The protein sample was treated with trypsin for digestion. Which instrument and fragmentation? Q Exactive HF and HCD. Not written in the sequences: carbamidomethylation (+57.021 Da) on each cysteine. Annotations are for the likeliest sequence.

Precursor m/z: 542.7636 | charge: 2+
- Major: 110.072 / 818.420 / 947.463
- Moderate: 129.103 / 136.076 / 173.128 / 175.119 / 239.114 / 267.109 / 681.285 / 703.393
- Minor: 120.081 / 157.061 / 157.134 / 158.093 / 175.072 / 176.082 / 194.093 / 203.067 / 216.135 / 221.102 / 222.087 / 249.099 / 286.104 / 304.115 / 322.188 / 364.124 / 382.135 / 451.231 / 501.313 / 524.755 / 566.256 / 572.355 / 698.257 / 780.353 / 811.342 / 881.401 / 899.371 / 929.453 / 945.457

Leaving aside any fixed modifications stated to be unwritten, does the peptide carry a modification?
No reportable modification.

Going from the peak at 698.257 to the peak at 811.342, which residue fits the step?
They sit 113.085 apart, and that matches leucine or isoleucine (L/I) (residue mass 113.084).

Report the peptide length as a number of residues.
9 amino acid residues.

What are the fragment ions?
110.07 → imm(H)
158.09 → y1-NH3
175.12 → y1
239.11 → a2
249.10 → b2-H2O
267.11 → b2
364.12 → b3-H2O
382.14 → b3
501.31 → y4
572.36 → y5
698.26 → b6
703.39 → y6
811.34 → b7
818.42 → y7
929.45 → y8-H2O
947.46 → y8

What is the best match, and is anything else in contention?
HEDMANLVR
Assignment confidence: 99%
Further peaks fit a co-eluting peptide: SDTVDDEFR/2 at m/z 542.23, with b2 203.07, b3 304.12, y2 322.19, y3 451.23, y4 566.26, y5 681.29, y6 780.35, y7 881.40